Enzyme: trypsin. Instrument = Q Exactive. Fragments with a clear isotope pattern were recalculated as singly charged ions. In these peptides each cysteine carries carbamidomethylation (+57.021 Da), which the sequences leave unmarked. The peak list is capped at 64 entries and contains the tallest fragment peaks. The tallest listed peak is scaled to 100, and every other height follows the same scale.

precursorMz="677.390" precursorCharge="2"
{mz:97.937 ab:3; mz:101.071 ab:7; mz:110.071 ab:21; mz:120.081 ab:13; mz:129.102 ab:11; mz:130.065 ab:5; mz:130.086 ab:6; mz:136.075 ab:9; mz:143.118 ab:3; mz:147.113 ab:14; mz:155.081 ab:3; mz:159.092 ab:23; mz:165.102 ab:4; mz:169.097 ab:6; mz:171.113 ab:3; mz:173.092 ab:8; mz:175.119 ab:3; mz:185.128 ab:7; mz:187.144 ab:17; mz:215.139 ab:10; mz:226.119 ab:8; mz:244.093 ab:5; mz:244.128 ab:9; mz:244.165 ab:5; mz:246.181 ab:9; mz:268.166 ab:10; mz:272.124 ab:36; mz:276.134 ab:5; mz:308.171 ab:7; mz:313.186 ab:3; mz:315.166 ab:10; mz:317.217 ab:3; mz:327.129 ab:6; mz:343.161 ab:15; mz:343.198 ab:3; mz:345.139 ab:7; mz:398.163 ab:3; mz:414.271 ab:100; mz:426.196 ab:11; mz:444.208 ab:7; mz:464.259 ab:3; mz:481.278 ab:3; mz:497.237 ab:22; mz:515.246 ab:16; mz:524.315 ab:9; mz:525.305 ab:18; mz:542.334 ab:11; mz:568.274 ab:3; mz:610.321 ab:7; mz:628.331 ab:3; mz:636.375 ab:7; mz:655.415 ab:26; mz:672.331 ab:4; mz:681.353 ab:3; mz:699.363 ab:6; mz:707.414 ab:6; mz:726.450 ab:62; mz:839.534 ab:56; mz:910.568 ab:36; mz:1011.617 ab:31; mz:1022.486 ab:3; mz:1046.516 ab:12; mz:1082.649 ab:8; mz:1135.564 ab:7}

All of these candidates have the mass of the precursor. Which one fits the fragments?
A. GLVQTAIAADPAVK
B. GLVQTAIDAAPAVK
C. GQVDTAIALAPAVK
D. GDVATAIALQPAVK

Choice D, GDVATAIALQPAVK. b and y ions matched in the spectrum: 5 for A, 5 for B, 4 for C and 17 for D.

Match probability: 0.99
Interpreted peaks: y4 = 414.271, y7 = 726.450, y8 = 839.534, y9 = 910.568, b3 = 272.124, y10 = 1011.617, y6 = 655.415, b6-H2O = 497.237, y5-NH3 = 525.305, b6 = 515.246, b4 = 343.161, y1 = 147.113, y5 = 542.334, y1-H2O = 129.102, b5-H2O = 426.196, int(PAV) = 268.166, a4 = 315.166, a3 = 244.128, y2 = 246.181, y11 = 1082.649, int(QP) = 226.119, int(AT) = 173.092, b5 = 444.208, imm(Q) = 101.071, b7-H2O = 610.321, int(AI) = 185.128, y1-NH3 = 130.086, b8 = 699.363, int(PA) = 169.097, int(VA-CO) = 143.118, y3 = 317.217, b7 = 628.331, int(ALQ) = 313.186, int(VA) = 171.113, b8-H2O = 681.353, int(VATA) = 343.198, int(AT-H2O) = 155.081